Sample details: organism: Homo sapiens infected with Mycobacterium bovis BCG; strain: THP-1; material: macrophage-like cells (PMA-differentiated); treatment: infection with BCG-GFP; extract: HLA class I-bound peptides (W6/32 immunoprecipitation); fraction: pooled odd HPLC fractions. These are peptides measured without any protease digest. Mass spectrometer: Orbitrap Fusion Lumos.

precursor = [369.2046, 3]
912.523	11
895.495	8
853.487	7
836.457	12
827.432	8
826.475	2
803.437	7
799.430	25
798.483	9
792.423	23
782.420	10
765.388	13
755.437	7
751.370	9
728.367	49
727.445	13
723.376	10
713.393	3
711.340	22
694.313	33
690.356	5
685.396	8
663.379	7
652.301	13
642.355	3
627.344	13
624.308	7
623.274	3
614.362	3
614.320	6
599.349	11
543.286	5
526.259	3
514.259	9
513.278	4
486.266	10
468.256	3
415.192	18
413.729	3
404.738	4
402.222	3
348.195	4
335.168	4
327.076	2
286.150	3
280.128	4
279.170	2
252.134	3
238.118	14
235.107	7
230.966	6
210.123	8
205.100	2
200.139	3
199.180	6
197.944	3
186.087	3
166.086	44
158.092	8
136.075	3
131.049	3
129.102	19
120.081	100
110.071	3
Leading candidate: NAKEERVLF (prob. 99%)
Explained intensity: 44%
Cleavages seen: 6 of 8
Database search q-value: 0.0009
Precursor neutral mass: 1104.592 Da
Stretches of unproven order: N1-A2, E5-R6
Peak annotations:
* 120.081 = Imm-F
* 728.367 = b6
* 166.086 = y1
* 792.423 = y6
* 711.340 = b6-NH3
* 415.192 = int(EER)
* 514.259 = int(EERV)
* 158.092 = a2
* 827.432 = b7
* 663.379 = y5
* 543.286 = int(KEER)
* 186.087 = b2
* 279.170 = y2